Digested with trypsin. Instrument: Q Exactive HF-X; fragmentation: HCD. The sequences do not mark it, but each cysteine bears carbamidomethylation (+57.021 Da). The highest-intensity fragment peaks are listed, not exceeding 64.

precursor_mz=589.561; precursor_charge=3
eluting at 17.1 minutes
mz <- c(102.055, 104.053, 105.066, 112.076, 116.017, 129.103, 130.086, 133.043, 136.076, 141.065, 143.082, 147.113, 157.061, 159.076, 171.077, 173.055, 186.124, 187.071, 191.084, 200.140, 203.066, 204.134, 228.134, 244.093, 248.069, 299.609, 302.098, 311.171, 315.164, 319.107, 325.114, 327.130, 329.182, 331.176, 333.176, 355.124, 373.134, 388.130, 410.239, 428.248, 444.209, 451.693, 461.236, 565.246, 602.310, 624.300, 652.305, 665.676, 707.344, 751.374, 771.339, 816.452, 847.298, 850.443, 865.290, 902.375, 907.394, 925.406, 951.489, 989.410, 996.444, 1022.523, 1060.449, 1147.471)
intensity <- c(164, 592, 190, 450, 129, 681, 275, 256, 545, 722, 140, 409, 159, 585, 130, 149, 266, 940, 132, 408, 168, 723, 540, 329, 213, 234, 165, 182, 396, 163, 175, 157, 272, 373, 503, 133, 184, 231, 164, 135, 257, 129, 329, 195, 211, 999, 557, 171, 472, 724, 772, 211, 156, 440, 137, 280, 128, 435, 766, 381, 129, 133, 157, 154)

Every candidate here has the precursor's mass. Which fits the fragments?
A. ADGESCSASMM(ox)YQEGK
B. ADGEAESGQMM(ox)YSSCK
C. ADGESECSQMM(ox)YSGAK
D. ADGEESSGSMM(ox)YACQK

ADGESCSASMM(ox)YQEGK, choice A. The number of matched b and y ions is 15 for A, 4 for B, 4 for C and 4 for D.

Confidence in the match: secure, 98%
What each peak is: E immonium = 102.06; M immonium = 104.05; y1-H2O = 129.10; y1-NH3 = 130.09; C(cam) immonium = 133.04; Y immonium = 136.08; y1 = 147.11; a2 = 159.08; DG internal = 173.06; y2-H2O = 186.12; b2 = 187.07; y2 = 204.13; b3 = 244.09; SC internal = 248.07; DGE internal = 302.10; y3-H2O = 315.16; CSA internal = 319.11; y3 = 333.18; b4-H2O = 355.12; b4 = 373.13; y4-NH3 = 444.21; y7^2+ = 451.69; y4 = 461.24; y10-H2O^2+ = 565.25; y5 = 624.30; y6 = 771.34; b9-H2O = 847.30; b9 = 865.29; y7 = 902.38; y8-CH4SO = 925.41; y8 = 989.41; y9-CH4SO = 996.44; y9 = 1060.45; y10 = 1147.47